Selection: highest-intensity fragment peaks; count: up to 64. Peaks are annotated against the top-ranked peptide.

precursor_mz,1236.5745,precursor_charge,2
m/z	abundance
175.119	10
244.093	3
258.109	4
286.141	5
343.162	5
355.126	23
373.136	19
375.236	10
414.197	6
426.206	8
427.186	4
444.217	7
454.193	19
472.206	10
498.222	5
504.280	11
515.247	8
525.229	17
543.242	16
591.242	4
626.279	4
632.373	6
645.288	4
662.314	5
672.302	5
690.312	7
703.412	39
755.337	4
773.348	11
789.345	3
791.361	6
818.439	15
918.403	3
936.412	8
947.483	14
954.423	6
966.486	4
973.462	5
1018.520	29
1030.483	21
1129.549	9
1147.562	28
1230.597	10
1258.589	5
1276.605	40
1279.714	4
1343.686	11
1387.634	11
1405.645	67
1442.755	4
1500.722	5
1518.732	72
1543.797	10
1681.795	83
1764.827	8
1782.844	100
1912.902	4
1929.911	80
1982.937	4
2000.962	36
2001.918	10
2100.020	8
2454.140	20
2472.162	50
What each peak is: y1 +R = 175.119 | y3 +TV = 375.236 | y4 +E = 504.280 | y5 +K = 632.373 | y6 +A = 703.412 | y7 +D = 818.439 | y8 +E = 947.483 | y9 +A = 1018.520 | y10 +E = 1147.562 | y11 +E = 1276.605 | y12 +E = 1405.645 | y13 +L = 1518.732 | y14 +Y = 1681.795 | y15 +T = 1782.844 | y16 +F = 1929.911 | y17 +A = 2000.962 | y18 +V = 2100.020 | b3 +EGA = 258.109 | b4 +D = 373.136 | b5 +V = 472.206 | b6 +A = 543.242 | b7 +F = 690.312 | b8 +T = 791.361 | b9 +Y = 954.423 | y10-H2O = 1129.549 | y11-H2O = 1258.589 | y12-H2O = 1387.634 | y13-H2O = 1500.722 | y15-H2O = 1764.827 | y16-NH3 = 1912.902 | y17-H2O = 1982.937 | b4-H2O = 355.126 | b5-H2O = 454.193 | b6-H2O = 525.229 | b7-H2O = 672.302 | b8-H2O = 773.348 | b9-H2O = 936.412 | a6 = 515.247 | a7 = 662.314 | p = 2472.162 | internal GAD = 244.093 | internal ADV = 286.141 | internal GADV = 343.162
Sequence: EGADVAFTYLEEEAEDAKETVR, very strong
Elemental formula: C106H162N26O42; Mass error: +0.2 ppm; Bond coverage: 18 of 21; Protein's organism: Streptomyces rimosus; Order not shown by the fragments: E1-A3, T20-V21

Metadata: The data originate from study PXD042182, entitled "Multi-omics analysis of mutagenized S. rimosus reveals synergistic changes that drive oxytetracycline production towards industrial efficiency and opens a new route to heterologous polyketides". The sample derives from Streptomyces rimosus subsp. rimosus. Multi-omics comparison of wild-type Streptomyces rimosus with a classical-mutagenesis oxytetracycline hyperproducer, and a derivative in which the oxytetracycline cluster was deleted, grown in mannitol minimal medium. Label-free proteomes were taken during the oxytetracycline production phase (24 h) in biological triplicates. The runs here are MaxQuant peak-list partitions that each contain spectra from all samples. The sample: material: cells. The proteins were cleaved with trypsin. Measured on Q Exactive HF. Fragments with a clear isotope pattern were recalculated as singly charged ions.